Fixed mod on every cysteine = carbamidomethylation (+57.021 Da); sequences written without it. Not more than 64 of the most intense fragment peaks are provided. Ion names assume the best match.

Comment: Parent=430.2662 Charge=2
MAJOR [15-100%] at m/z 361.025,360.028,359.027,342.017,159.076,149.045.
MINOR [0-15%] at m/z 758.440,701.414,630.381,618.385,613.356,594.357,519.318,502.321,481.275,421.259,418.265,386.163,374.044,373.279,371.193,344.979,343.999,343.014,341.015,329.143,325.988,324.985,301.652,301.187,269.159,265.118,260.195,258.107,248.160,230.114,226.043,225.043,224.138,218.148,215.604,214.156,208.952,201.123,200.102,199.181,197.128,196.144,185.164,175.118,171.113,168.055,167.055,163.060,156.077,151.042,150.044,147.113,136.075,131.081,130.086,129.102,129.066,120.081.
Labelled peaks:
147.113  y1 +K
248.160  y2 +T
418.265  y4 +GL
519.318  y5 +T
618.385  y6 +V
129.102  y1-H2O
130.086  y1-NH3
201.123  y4-NH3++
224.138  b2-H2O
481.275  b5-H2O
594.357  b6-H2O
214.156  a2
421.259  precursor-H2O++
Candidate: QIVTGLTK
Confidence: high, 85%
Other possibilities: none
PTMs: none
Elemental formula: C38H70N10O12
Theoretical neutral mass: 858.5175 Da
Cleavages seen: 5 of 7
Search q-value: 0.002
Organism: Mus musculus
Termini: one end was not made by the enzyme

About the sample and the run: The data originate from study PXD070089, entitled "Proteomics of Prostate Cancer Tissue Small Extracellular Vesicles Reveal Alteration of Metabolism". The sample was obtained from Mus musculus. Sample details: material: prostate tissue small extracellular vesicles; extract: ultracentrifugation with iodixanol density cushion. Proteolysis was carried out with trypsin. Note that the data were acquired on Q Exactive HF with HCD fragmentation.